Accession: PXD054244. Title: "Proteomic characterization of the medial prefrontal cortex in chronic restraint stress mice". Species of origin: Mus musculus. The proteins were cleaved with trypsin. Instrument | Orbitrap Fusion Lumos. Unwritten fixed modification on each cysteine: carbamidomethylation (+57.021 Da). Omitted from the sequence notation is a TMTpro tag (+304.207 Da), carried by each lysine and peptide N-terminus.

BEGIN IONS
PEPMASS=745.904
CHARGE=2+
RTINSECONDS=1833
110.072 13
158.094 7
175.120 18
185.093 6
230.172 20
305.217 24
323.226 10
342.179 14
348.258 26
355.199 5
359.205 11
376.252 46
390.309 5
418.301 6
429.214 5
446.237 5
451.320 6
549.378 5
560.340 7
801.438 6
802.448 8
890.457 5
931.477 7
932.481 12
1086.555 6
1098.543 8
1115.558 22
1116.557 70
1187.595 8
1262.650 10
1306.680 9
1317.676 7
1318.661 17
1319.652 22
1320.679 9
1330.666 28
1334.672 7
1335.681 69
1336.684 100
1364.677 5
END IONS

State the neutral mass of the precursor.
With 1.00728 as the proton mass, (m/z − 1.00728) × 2 = 1489.793 Da.

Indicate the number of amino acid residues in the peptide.
12 residues long.

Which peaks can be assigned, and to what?
- 175.120: y1
- 359.205: y3
- 446.237: y4
- 931.477: y9
- 1115.558: y11
- 376.252: b1
- 560.340: b3
- 801.438: b6
- 158.094: y1-NH3
- 342.179: y3-NH3
- 429.214: y4-NH3
- 348.258: a1
- 355.199: int PSGL
- 305.217: intact tag

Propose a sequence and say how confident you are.
APSPSGLMSPSR
Confidence: 0.99

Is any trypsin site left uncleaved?
Count: 0.

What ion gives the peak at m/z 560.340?
That's b3 at m/z 560.340, in other words the first 3 residues (APS), charge 1+.

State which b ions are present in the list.
b1, b3 and b6.

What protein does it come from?
Calmodulin-regulated spectrin-associated protein 3 (Camsap3, Q80VC9), residues 1075 to 1086.